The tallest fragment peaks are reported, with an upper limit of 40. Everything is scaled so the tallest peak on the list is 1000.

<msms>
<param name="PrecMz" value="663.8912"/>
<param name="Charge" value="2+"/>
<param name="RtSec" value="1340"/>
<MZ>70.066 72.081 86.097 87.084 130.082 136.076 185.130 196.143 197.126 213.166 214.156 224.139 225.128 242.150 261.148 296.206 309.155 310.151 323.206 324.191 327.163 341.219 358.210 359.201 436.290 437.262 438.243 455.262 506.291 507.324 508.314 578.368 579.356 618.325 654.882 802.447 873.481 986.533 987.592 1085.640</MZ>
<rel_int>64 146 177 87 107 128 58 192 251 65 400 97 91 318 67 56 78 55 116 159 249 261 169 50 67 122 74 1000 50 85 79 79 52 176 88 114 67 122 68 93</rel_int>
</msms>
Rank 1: QLVLAALYPPNK (confidence 99%)
Modifications: none
Theoretical neutral mass: 1325.7707 Da
Backbone bonds with an ion: 7 of 11
Measured neutral mass: 1325.768 Da
Peptide ends: one end was not made by the enzyme
Assignments:
70.07,imm. P
72.08,imm. V
86.10,imm. L/I
136.08,imm. Y
185.13,internal-LA
214.16,a(2)
224.14,b(2)-H2O
225.13,b(2)-NH3
242.15,b(2)
309.16,internal-PPN
323.21,b(3)-H2O
324.19,b(3)-NH3
341.22,b(3)
358.21,y(3)
436.29,b(4)-H2O
438.24,y(4)-NH3
455.26,y(4)
507.32,b(5)-H2O
508.31,b(5)-NH3
578.37,b(6)-H2O
579.36,b(6)-NH3
618.33,y(5)
654.88,prec-H2O 2+
802.45,y(7)
873.48,y(8)
1085.64,y(10)

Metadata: The sample was prepared from Apis mellifera. Recorded for this sample: material: sperm; time: adult male, 2-3 weeks after emergence; method: MudPIT, strong cation exchange then C18, Agilent QTOF. Cleaved with trypsin.